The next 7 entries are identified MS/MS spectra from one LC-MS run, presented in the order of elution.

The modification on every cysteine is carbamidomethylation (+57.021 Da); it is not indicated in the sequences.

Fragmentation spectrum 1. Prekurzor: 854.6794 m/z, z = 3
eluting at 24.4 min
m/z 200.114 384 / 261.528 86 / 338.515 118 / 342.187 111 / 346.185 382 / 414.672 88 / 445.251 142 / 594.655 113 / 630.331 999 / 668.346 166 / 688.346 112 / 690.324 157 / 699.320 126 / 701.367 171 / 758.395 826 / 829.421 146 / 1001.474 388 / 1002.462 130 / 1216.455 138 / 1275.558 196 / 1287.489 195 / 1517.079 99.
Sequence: (+43.01)-RAAGGGDAGDDDDAGGCGDAGAGGAVNGR 0.90
Elemental formula: C94H148N38O45S
Monoisotopic mass: 2561.0181 Da
Matched intensity: 80%
Protein: B-cell lymphoma/leukemia 11B (BCL11B, Q9C0K0)
Residues: 626-654
Precursor neutral mass: 2561.016 Da
Peak annotations:
mz,ion
200.11,b1
342.19,b3
346.19,y3
445.25,y4
630.33,y7
699.32,b8
701.37,y8
758.40,y9
829.42,y10
1001.47,y12
1216.46,b13
1275.56,y15
1287.49,b14

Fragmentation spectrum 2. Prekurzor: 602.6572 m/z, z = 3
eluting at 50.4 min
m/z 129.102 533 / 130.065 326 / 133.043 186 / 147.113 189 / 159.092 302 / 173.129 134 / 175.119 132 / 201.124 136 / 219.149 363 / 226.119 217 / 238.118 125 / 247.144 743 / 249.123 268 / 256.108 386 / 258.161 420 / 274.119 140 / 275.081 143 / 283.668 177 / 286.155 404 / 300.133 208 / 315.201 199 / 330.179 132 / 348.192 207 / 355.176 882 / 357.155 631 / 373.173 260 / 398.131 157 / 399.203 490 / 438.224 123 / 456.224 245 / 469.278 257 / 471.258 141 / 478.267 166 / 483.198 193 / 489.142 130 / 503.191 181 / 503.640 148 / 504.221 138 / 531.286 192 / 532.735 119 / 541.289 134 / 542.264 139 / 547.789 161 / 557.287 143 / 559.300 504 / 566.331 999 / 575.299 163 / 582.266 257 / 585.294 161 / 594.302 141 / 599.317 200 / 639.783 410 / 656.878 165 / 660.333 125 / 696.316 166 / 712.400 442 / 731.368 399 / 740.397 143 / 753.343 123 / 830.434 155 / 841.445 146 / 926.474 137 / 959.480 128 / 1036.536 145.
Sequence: KGEGVQLPASCLPPPQK 0.90
Elemental formula: C79H132N22O24S
Monoisotopic mass: 1804.9506 Da
Matched intensity: 23%
Protein: Ubiquitin carboxyl-terminal hydrolase 34 (USP34, Q70CQ2)
Residues: 1320-1336
Precursor neutral mass: 1804.950 Da
Peak annotations:
mz,ion
129.10,y1-H2O
133.04,imm(C(cam))
147.11,y1
283.67,y5²⁺
348.19,b7-NH3²⁺
469.28,y4
471.26,b5
547.79,y10²⁺
566.33,y5
599.32,b6
712.40,b7
830.43,b16²⁺
926.47,y8

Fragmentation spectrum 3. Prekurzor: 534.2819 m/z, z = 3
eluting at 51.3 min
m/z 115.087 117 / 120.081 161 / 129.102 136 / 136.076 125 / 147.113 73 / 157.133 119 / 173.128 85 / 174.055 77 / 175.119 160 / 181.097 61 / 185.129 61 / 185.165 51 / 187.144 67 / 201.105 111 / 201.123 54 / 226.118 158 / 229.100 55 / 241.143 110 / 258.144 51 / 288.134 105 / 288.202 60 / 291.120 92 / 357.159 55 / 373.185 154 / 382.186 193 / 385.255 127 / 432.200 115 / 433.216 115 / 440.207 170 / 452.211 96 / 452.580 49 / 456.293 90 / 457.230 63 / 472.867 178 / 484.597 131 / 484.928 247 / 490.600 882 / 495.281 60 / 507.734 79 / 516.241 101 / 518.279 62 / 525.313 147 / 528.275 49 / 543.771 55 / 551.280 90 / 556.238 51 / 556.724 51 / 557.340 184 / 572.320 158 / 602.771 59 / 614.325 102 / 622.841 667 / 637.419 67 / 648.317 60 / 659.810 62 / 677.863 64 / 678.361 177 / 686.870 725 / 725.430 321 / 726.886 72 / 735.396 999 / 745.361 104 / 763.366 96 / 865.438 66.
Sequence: MPQTFRDPATAPLR 0.99
Elemental formula: C70H113N21O20S
Monoisotopic mass: 1599.8191 Da
Matched intensity: 58%
Protein: Dual specificity tyrosine-phosphorylation-regulated kinase 1A (DYRK1A, Q13627)
Residues: 81-94
Precursor neutral mass: 1599.824 Da
Peak annotations:
mz,ion
120.08,imm(F)
175.12,y1
201.11,a2
226.12,int. PQ
229.10,b2
288.20,y2
357.16,b3
385.26,y3
456.29,y4
490.60,y13³⁺
528.28,precursor-H2O³⁺
557.34,y5
572.32,y10²⁺
614.33,y11-NH3²⁺
622.84,y11²⁺
648.32,b12-H2O²⁺
677.86,y12-H2O²⁺
678.36,y12-NH3²⁺
686.87,y12²⁺
725.43,y7
726.89,y13-NH3²⁺
735.40,y13²⁺
745.36,int. PQTFRD

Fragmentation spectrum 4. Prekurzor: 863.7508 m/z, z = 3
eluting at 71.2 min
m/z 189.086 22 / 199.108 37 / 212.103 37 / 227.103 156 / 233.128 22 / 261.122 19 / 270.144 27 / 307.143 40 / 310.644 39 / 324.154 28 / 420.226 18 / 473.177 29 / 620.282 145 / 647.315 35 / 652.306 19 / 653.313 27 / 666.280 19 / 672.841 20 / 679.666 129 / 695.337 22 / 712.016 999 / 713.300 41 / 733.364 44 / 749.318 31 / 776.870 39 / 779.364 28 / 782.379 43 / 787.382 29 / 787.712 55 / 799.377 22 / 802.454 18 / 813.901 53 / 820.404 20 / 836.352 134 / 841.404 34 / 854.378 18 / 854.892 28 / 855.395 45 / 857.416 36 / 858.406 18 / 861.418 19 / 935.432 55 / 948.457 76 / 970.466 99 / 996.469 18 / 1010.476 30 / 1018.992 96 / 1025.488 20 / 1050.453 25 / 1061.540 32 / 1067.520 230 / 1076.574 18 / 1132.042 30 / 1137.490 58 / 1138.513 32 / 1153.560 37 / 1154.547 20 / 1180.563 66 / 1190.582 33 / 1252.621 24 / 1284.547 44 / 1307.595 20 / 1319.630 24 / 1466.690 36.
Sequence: (+43.01)-SVPEPPPESPGQPNLRPDDSAFGR 0.90
Elemental formula: C111H169N33O39
Monoisotopic mass: 2588.2255 Da
Matched intensity: 24%
Protein: Prickle planar cell polarity protein 3 (PRICKLE3, O43900)
Residues: 445-468
Precursor neutral mass: 2588.231 Da
Peak annotations:
mz,ion
212.10,b2-H2O
324.15,int. PEP
652.31,y6
672.84,y12²⁺
749.32,y7-H2O
787.38,y22³⁺
787.71,y22³⁺ isotope
813.90,y15²⁺
820.40,y23³⁺
857.42,y16²⁺
858.41,b8-H2O
970.47,y18²⁺
1010.48,y19-NH3²⁺
1018.99,y19²⁺
1067.52,y20²⁺
1132.04,y21²⁺
1180.56,y22²⁺

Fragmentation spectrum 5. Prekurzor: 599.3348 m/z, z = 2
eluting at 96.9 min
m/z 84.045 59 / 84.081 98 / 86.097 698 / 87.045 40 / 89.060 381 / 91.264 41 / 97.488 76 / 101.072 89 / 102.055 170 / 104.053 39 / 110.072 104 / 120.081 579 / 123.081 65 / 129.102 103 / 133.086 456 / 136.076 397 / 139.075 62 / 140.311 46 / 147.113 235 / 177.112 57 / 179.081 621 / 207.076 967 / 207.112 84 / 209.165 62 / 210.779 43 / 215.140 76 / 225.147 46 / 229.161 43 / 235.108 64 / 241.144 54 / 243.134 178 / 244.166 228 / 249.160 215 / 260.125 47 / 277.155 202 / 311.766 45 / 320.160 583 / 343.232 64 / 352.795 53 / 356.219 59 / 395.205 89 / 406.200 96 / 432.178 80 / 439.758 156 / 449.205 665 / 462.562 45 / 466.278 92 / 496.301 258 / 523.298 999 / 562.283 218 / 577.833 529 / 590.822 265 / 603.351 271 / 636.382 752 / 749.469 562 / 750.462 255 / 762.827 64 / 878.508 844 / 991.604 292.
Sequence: (+43.01)-YLELLGYRK 0.99
Elemental formula: C56H88N14O15
Monoisotopic mass: 1196.6554 Da
Matched intensity: 64%
Protein: Protein transport protein Sec31A (SEC31A, O94979)
Residues: 489-497
Precursor neutral mass: 1196.655 Da
Peak annotations:
mz,ion
84.05,imm(E-H2O)
84.08,imm(K-NH3)
86.10,imm(L/I)
102.06,imm(E)
129.10,y1-H2O
136.08,imm(Y)
147.11,y1
179.08,a1
207.08,b1
215.14,int. LE-CO
243.13,int. LE
320.16,b2
356.22,int. LEL
439.76,y7²⁺
449.21,b3
466.28,y3
496.30,y8²⁺
523.30,y4
562.28,b4
590.82,precursor-NH3²⁺
636.38,y5
749.47,y6
878.51,y7

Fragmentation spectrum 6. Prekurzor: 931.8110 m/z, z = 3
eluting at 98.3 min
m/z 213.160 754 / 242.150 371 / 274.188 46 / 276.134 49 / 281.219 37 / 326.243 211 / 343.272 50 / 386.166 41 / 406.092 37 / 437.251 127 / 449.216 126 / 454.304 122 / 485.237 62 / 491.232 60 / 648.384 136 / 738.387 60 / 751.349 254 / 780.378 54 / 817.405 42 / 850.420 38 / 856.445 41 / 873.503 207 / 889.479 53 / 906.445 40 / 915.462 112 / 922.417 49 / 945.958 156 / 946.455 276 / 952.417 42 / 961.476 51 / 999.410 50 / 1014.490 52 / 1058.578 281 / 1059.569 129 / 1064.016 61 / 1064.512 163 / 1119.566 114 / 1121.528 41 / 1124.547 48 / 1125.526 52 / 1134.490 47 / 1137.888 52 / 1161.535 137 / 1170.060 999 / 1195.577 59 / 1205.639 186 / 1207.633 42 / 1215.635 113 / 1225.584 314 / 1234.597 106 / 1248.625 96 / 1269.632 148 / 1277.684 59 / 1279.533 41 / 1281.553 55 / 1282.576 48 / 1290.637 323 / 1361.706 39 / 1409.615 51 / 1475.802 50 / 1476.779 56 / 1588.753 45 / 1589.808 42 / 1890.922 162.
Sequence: VILQPDVHPGNCWAFQGPQGFAVVR with an M+1 precursor 0.90
Elemental formula: C128H190N36O33S
Monoisotopic mass: 2791.4017 Da
Matched intensity: 67%
Protein: SUN domain-containing protein 2 (SUN2, Q9UH99)
Residues: 590-614
Precursor neutral mass: 2792.411 Da (M+1 peak)
Peak annotations:
mz,ion
213.16,b2
242.15,int. LQ
274.19,y2
276.13,int. FQ
326.24,b3
437.25,y8²⁺
449.22,int. PDVH
454.30,b4
648.38,y6
873.50,y8
945.96,y17²⁺
946.46,y17²⁺ isotope
1014.49,y18²⁺
1058.58,y10
1064.02,y19²⁺
1064.51,b19-NH3²⁺
1121.53,y20²⁺
1161.54,y21-NH3²⁺
1170.06,y21²⁺
1205.64,y11
1225.58,y22-NH3²⁺
1290.64,y23²⁺
1890.92,y17

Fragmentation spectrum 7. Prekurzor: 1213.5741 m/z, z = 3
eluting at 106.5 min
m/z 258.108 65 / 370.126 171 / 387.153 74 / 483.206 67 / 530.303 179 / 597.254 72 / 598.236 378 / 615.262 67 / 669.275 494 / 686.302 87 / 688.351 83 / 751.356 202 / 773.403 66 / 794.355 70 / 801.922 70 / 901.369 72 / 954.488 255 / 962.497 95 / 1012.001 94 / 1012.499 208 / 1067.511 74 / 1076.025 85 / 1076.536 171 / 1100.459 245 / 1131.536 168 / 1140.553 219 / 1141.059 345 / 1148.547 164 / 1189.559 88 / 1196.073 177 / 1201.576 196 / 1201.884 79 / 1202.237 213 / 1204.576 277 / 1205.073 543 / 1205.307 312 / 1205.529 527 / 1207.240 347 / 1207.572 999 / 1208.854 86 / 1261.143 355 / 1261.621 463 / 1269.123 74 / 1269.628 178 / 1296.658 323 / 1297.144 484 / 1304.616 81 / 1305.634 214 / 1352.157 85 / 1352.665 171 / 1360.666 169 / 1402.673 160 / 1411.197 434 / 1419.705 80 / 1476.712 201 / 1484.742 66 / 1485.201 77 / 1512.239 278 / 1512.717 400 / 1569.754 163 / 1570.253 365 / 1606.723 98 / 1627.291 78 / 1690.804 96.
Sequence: QEELDAMTQALQEQDSAFGAVHAQMHAAVGQLGR with an M+1 precursor 0.90
Elemental formula: C152H241N47O53S2
Monoisotopic mass: 3636.7049 Da
Matched intensity: 66%
Protein: Protein PML (PML, P29590)
Residues: 237-270
Precursor neutral mass: 3637.700 Da (M+1 peak)
Peak annotations:
mz,ion
258.11,b2
370.13,b3-NH3
387.15,b3
483.21,b4-NH3
530.30,y5
597.25,b5-H2O
598.24,b5-NH3
615.26,b5
669.28,b6-NH3
686.30,b6
688.35,y13²⁺
773.40,y15²⁺
801.92,y16²⁺
901.37,b8-NH3
954.49,y19²⁺
1012.00,y20²⁺
1012.50,y20²⁺ isotope
1067.51,y21-NH3²⁺
1076.03,y21²⁺
1100.46,b10-NH3
1131.54,y22-H2O²⁺
1140.55,y22²⁺
1141.06,y22²⁺ isotope
1196.07,y23-NH3²⁺
1204.58,y23²⁺
1205.07,y23²⁺ isotope
1207.24,precursor-H2O³⁺
1207.57,precursor-NH3³⁺
1261.14,y24²⁺
1296.66,y25²⁺
1352.16,y26-NH3²⁺
1352.67,y26-NH3²⁺ isotope
1360.67,y26²⁺
1402.67,y27-NH3²⁺
1411.20,y27²⁺
1476.71,y28²⁺
1512.24,y29²⁺
1569.75,y30²⁺
1570.25,y30²⁺ isotope
1690.80,y32²⁺

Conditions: Organism of origin: Homo sapiens. Sample conditions: strain: U2OS; treatment: hydroxyurea; time: 24 h; extract: His10-SUMO-2 conjugate purification (denaturing). The digesting enzyme was trypsin. Fragmented using HCD.